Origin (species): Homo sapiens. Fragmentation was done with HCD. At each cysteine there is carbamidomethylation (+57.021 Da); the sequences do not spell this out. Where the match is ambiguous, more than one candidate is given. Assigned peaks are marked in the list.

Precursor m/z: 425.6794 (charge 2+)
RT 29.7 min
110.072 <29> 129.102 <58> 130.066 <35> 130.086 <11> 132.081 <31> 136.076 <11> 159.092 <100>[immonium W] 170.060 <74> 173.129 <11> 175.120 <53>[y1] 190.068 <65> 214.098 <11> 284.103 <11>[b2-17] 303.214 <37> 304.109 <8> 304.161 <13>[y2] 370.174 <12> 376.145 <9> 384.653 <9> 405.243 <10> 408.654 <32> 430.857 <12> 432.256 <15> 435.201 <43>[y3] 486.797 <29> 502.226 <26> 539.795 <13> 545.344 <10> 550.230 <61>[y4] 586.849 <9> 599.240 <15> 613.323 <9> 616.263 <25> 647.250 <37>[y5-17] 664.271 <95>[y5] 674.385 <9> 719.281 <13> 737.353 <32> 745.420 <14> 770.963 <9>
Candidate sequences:
- WNDMER [0.99]
Mods: none
Calculated monoisotopic mass: 849.3439 Da
Precursor error: +0.4 ppm
Share of listed intensity explained: 37%
Cleavages seen: 5 of 5